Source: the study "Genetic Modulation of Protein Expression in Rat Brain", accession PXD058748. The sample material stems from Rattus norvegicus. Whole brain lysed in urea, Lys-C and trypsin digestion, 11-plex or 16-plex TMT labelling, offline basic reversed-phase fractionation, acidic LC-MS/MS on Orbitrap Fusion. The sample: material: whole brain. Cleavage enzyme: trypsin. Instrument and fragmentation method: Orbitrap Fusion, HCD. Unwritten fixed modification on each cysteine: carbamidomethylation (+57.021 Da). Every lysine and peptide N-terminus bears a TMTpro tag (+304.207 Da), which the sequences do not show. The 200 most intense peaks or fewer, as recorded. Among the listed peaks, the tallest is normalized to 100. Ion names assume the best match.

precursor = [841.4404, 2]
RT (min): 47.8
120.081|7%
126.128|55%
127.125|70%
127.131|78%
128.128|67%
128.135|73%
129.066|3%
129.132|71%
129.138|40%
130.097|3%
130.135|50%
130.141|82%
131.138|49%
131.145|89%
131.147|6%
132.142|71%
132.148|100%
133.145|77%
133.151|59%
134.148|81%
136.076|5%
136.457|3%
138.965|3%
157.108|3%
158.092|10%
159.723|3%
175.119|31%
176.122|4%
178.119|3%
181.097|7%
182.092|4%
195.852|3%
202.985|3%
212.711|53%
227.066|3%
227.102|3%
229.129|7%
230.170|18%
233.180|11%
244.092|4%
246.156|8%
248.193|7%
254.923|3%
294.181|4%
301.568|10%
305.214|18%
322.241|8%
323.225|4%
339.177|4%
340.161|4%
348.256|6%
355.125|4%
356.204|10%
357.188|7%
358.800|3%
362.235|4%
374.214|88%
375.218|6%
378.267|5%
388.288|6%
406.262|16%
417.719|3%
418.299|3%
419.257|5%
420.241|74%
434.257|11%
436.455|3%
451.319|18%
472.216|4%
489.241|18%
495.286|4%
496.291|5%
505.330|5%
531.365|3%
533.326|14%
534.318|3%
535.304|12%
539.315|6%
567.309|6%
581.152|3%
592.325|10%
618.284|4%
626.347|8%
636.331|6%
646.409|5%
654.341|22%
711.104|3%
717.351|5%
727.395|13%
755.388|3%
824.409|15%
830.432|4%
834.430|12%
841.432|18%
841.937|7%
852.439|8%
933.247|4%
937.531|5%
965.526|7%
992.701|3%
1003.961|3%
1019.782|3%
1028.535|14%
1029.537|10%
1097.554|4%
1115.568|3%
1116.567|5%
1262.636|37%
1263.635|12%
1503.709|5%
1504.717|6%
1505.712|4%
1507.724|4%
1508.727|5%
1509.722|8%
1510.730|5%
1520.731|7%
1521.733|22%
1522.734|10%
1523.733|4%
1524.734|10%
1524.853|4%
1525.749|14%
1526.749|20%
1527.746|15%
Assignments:
ion	m/z
y1 +R	175.119
y2 +A	246.156
y3 +Q	374.214
y4 +D	489.241
y5 +E	618.284
y6 +V	717.351
y7 +I	830.432
y9 +PT	1028.535
y10 +S	1115.568
y11 +F	1262.636
b1 +D	420.241
b2 +F	567.309
b3 +S	654.341
b5 +PT	852.439
b6 +I	965.526
y1-H2O	157.108
y1-NH3	158.092
y2-NH3	229.129
y3-H2O	356.204
y3-NH3	357.188
y4-NH3	472.216
y10-H2O	1097.554
b3-H2O	636.331
b5-H2O	834.430
a2	539.315
a3	626.347
a6	937.531
int(DQ)	244.092
imm F	120.081
intact tag	305.214
reporter	126.128
reporter	127.125
reporter	127.131
reporter	128.128
reporter	128.135
reporter	129.132
reporter	129.138
reporter	130.135
reporter	130.141
reporter	131.138
reporter	131.145
reporter	131.147
reporter	132.142
reporter	132.148
reporter	133.145
reporter	133.151
reporter	134.148
y1 isotope	176.122
y3 isotope	375.218
y9 isotope	1029.537
y11 isotope	1263.635
Proposed sequence: DFSPTIVEDQAR - 99%
Chemical formula: C67[13C]7H117N17[15N]2O25
Precursor mass error: +1.1 ppm
Matched intensity: 75%
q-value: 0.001
Measured neutral mass: 1680.866 Da
Residues the ladder does not order: P4-T5